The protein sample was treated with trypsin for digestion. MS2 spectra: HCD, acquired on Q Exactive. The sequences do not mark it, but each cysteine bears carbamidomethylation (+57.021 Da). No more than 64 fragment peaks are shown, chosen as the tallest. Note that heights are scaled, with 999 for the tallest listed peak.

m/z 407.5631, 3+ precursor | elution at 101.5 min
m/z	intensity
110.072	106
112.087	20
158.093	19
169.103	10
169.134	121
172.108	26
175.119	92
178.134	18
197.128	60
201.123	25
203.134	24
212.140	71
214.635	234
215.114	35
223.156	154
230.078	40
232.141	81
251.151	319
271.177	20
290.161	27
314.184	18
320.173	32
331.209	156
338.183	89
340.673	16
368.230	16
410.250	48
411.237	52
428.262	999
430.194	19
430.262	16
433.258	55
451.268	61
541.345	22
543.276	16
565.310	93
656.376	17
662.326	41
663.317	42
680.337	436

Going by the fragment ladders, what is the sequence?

With a charge of 3+, the precursor at m/z 407.5631 amounts to 1219.667 Da as a neutral molecule.

y series, read from the C-terminus, beginning at water plus a proton (19.018):
y1 175.119: +156.101 = R
y2 232.141: +57.022 = G
y3 331.209: +99.068 = V
y4 428.262: +97.053 = P
y5 541.345: +113.083 = L/I
y6 656.376: +115.031 = D
Gap from the last y ion to MH+: 564.30 = an unread stretch

Reading from the N-terminal end, the b series starts at a proton (1.007):
b2 251.151: +250.144 = perhaps H + L/I (order unknown)
b3 338.183: +87.032 = S
b4 451.268: +113.085 = L/I
b5 565.310: +114.042 = N
b6 680.337: +115.027 = D

What the steps support is [gap 250.144]SLNDLPVGR; they leave the rest open. Any L could be I.

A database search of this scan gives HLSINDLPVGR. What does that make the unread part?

- HL: calculated 250.143, observed 250.144
The peptide's calculated mass is 1219.667 Da.

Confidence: confident, 99%
Ions assigned: 175.119 y1, 232.141 y2, 331.209 y3, 428.262 y4, 214.635 y4^2, 541.345 y5, 271.177 y5^2, 656.376 y6, 251.151 b2, 338.183 b3, 451.268 b4, 565.310 b5, 680.337 b6, 340.673 b6^2, 158.093 y1-NH3, 215.114 y2-NH3, 314.184 y3-NH3, 410.250 y4-H2O, 411.237 y4-NH3, 320.173 b3-H2O, 433.258 b4-H2O, 662.326 b6-H2O, 663.317 b6-NH3, 223.156 a2, 169.134 int(PV-CO), 197.128 int(PV), 201.123 int(LS), 230.078 int(ND), 430.194 int(SIND), 110.072 Imm-H, 112.087 Imm-R-NH3